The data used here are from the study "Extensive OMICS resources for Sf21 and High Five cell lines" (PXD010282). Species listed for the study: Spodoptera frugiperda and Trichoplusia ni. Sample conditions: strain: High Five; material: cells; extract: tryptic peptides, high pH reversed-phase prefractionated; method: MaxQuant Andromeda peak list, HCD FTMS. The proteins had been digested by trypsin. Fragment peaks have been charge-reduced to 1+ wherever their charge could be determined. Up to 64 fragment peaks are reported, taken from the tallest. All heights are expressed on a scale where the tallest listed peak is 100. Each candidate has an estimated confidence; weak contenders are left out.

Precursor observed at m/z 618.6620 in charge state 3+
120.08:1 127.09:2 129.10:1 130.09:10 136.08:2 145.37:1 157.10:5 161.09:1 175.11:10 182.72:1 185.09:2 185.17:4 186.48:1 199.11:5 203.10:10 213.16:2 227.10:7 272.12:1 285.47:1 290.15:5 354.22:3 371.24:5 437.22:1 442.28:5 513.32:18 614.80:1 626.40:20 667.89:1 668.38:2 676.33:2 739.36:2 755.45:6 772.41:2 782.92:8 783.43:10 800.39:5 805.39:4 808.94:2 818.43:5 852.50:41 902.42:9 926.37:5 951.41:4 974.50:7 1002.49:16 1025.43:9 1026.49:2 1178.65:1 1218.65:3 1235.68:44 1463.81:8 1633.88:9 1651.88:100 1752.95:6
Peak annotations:
y3 +PVR 371.24
y4 +A 442.28
y5 +A 513.32
y6 +L 626.40
y7 +E 755.45
y8 +P 852.50
y11 +PTQ 1178.65
y12(2+) +R 667.89
y13 +E 1463.81
y14(2+) +T 782.92
y15 +S 1651.88
y16 +T 1752.95
b2 +TT 203.10
b6 676.33
b9 +PTQ 1002.49
b11(2+) +PE 614.80
y3-NH3 354.22
y15-H2O 1633.88
b2-H2O 185.09
b3-H2O 272.12
a2 175.11
a9 974.50
int. PT 199.11
int. PE 227.10
Hits:
- TTSTERPTQPELAAPVR, probability 0.99
Modifications: none
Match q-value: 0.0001
From protein: SPARC (LOC113493345, A0A7E5VFQ8)
Species: Trichoplusia ni